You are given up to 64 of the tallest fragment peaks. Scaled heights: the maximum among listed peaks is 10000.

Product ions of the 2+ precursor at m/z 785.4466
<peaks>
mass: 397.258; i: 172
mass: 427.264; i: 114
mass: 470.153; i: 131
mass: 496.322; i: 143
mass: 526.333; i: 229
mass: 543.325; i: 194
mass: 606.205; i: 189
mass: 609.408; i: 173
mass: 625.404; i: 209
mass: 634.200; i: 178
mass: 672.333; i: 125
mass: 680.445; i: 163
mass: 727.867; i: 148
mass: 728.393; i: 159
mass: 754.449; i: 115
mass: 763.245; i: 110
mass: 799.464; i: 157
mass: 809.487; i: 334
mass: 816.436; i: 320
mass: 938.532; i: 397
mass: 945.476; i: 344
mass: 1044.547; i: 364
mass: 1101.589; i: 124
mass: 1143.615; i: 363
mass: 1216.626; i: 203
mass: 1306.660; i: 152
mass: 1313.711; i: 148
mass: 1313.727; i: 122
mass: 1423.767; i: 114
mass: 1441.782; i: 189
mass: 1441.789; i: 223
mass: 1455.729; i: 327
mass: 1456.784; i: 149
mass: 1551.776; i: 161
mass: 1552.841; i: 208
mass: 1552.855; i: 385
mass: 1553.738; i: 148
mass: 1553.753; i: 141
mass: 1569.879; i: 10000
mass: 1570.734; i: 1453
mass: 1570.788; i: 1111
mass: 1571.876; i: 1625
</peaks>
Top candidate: KQGIVVESWSPLAR
Estimated confidence: very likely, 90%
Other possibilities: none found
Formula: C71H116N20O20
Monoisotopic mass: 1568.8675 Da
Error: +7.1 ppm
Intensity explained: 58%
Bonds covered: 7 of 13
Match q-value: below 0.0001
Residues the ladder does not order: G3-I4, S8-W9, S10-R14
Fragment annotation:
<peaks>
mass: 397.258; i: 172; label: unassigned
mass: 427.264; i: 114; label: b4
mass: 470.153; i: 131; label: unassigned
mass: 496.322; i: 143; label: unassigned
mass: 526.333; i: 229; label: b5
mass: 543.325; i: 194; label: y5
mass: 606.205; i: 189; label: unassigned
mass: 609.408; i: 173; label: unassigned
mass: 625.404; i: 209; label: b6
mass: 634.200; i: 178; label: unassigned
mass: 672.333; i: 125; label: unassigned
mass: 680.445; i: 163; label: unassigned
mass: 727.867; i: 148; label: unassigned
mass: 728.393; i: 159; label: unassigned
mass: 754.449; i: 115; label: b7
mass: 763.245; i: 110; label: unassigned
mass: 799.464; i: 157; label: unassigned
mass: 809.487; i: 334; label: unassigned
mass: 816.436; i: 320; label: y7
mass: 938.532; i: 397; label: unassigned
mass: 945.476; i: 344; label: y8
mass: 1044.547; i: 364; label: y9
mass: 1101.589; i: 124; label: unassigned
mass: 1143.615; i: 363; label: y10
mass: 1216.626; i: 203; label: unassigned
mass: 1306.660; i: 152; label: unassigned
mass: 1313.711; i: 148; label: unassigned
mass: 1313.727; i: 122; label: y12
mass: 1423.767; i: 114; label: y13-H2O
mass: 1441.782; i: 189; label: y13
mass: 1441.789; i: 223; label: unassigned
mass: 1455.729; i: 327; label: unassigned
mass: 1456.784; i: 149; label: unassigned
mass: 1551.776; i: 161; label: unassigned
mass: 1552.841; i: 208; label: unassigned
mass: 1552.855; i: 385; label: unassigned
mass: 1553.738; i: 148; label: unassigned
mass: 1553.753; i: 141; label: unassigned
mass: 1569.879; i: 10000; label: precursor
mass: 1570.734; i: 1453; label: unassigned
mass: 1570.788; i: 1111; label: unassigned
mass: 1571.876; i: 1625; label: unassigned
</peaks>

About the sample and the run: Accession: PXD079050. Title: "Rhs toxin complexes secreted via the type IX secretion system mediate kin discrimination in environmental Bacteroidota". The sample was taken from Chryseobacterium nematophagum. Sample conditions: material: culture supernatant (secreted proteins); time: overnight culture; extract: TCA precipitation. Digested with trypsin. Recorded on timsTOF HT.